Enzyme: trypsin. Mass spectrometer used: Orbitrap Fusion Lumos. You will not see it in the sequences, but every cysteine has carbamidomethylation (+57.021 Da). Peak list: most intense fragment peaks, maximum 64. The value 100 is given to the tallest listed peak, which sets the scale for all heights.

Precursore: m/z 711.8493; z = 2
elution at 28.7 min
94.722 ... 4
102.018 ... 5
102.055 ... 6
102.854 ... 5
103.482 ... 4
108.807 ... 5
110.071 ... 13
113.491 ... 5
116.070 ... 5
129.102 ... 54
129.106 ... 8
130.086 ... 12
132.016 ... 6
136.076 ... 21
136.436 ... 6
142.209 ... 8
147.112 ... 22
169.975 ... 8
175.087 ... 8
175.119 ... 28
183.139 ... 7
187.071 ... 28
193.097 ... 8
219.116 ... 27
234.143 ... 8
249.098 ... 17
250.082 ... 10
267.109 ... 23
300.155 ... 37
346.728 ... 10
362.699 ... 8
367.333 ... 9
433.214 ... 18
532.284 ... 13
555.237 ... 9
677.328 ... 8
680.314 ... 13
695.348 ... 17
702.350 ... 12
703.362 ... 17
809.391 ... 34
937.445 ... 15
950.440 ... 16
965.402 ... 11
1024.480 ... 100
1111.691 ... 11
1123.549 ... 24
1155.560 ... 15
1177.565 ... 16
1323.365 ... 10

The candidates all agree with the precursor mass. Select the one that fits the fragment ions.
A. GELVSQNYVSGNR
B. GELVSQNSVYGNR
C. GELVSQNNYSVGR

The answer is A. A count of matched b and y ions gives 10 for A, 8 for B and 8 for C.

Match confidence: secure
Ion assignments:
1024.480  y9
300.155  b3
809.391  y7
175.119  y1
187.071  b2
1123.549  y10
136.076  Y immonium
433.214  y4
695.348  y6
937.445  y8
532.284  y5
102.055  E immonium